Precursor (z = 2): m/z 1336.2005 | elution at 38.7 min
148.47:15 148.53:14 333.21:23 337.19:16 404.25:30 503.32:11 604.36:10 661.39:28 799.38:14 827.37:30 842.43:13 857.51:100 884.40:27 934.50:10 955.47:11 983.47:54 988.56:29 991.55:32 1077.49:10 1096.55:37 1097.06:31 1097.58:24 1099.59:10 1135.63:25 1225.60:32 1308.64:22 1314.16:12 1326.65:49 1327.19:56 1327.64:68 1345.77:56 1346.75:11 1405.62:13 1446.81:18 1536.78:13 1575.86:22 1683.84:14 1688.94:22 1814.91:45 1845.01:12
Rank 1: AATMVTDHGVIETPIFMPVGTVASVK
Confidence: 99%
PTMs: none
Chemical formula: C119H195N29O36S2
Theoretical neutral mass: 2670.3761 Da
Precursor mass error: +3.9 ppm
Matched intensity: 86%
Bonds covered: 16 of 25
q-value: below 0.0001
Protein's organism: Cellulophaga lytica
Order not shown by the fragments: A1-V5, T6-D7, P14-I15, P18-V19, S24-K26
Annotated peaks: 333.21 y3; 404.25 y4; 503.32 y5; 604.36 y6; 661.39 y7; 857.51 y9; 988.56 y10; 1135.63 y11; 1345.77 y13; 1446.81 y14; 1575.86 y15; 1688.94 y16; 1845.01 y18; 991.55 y19 2+; 1099.59 y21 2+; 827.37 b8; 884.40 b9; 983.47 b10; 1096.55 b11; 1225.60 b12; 1326.65 b13; 1536.78 b15; 1683.84 b16; 842.43 b16 2+; 1814.91 b17; 1308.64 b13-H2O; 799.38 a8; 955.47 a10; 1327.19 prec-H2O 2+; 1327.64 b13 13C

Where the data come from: Organisms in this study: Cellulophaga lytica and Pseudosulfitobacter pseudonitzschiae. Recorded for this sample: material: cells from agar colonies; medium: RMAR agar (1.2% agar). Peptides were generated by digestion with trypsin. MS instrument: Orbitrap Exploris 480 | fragmentation: HCD.